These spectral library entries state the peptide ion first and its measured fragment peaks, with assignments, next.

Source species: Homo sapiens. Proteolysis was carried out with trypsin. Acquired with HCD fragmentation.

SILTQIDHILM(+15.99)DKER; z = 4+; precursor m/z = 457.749
101.071: 7 imm(Q)
110.072: 9 imm(H)
119.081: 6
120.081: 29
123.081: 9
128.107: 7
129.103: 8
130.065: 15
130.086: 6
133.086: 6
136.076: 10
139.075: 5
142.122: 8
147.113: 6
152.107: 3
169.086: 5
169.134: 3
170.060: 3
173.128: 100 a2
175.119: 9 y1
179.107: 3
187.144: 14 LT-CO internal
195.076: 3
197.130: 5 LT-H2O internal
201.123: 19 b2
214.155: 3
215.139: 6 LT internal
225.098: 4 DH-CO internal
230.113: 7 TQ internal
253.093: 5 DH internal
258.018: 3
305.135: 4
353.156: 4
366.177: 5 IDH internal
432.256: 8 y3
439.845: 8
466.236: 7
478.754: 3
497.277: 3 y8-CH4SO²⁺
500.224: 9
505.595: 5 y12³⁺
506.871: 2
529.279: 8 y8²⁺
554.789: 3 y9-CH4SO²⁺
586.791: 6 y9²⁺
588.802: 7
611.331: 4 y10-CH4SO²⁺
630.317: 4 y5-CH4SO
643.333: 10 y10²⁺
644.329: 4
666.350: 3
666.855: 6
667.346: 5
694.307: 4 y5
698.354: 4 y11-H2O²⁺
698.855: 6 b12²⁺
707.356: 4 y11²⁺
725.887: 5 y12-CH4SO²⁺
743.402: 7 y6-CH4SO
757.891: 7 y12²⁺
762.872: 3
807.400: 6 y6
856.478: 3
920.479: 4 y7
Certainty: 99%

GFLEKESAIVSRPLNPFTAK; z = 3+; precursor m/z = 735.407
101.071: 10
102.055: 10 imm(E)
103.055: 5
110.072: 26
120.081: 100 imm(F)
129.102: 79 y1-H2O
130.086: 19 y1-NH3
133.043: 5
136.076: 27
141.066: 4
147.113: 20 y1
157.097: 6
157.134: 7
159.091: 4
165.102: 7
167.081: 6
169.097: 5
169.134: 5
173.092: 5
173.128: 7
175.119: 23
177.102: 30 a2
178.053: 10
183.149: 8
185.092: 8
185.128: 7
185.165: 5
197.128: 5
200.139: 4 y2-H2O
201.123: 7 y2-NH3
205.097: 22 b2
207.113: 6
210.025: 8
211.144: 5
215.138: 10
218.151: 11 y2
226.118: 5
233.165: 5
235.106: 5
240.134: 16
243.133: 10
258.145: 4
261.157: 5
273.160: 5 y5-H2O²⁺
279.134: 4
288.203: 41
318.181: 10 b3
319.199: 8 y3
563.319: 8 y5
659.355: 4 b12²⁺
667.384: 5
690.301: 7
733.344: 5
750.931: 6 y14²⁺
751.438: 7 y14²⁺ 13C
761.333: 9
815.448: 9 y15²⁺
821.453: 10 b15²⁺
846.425: 6
874.430: 9
879.508: 7 y16²⁺
880.002: 8 y16²⁺ 13C
898.509: 34
997.591: 5
Certainty: 99%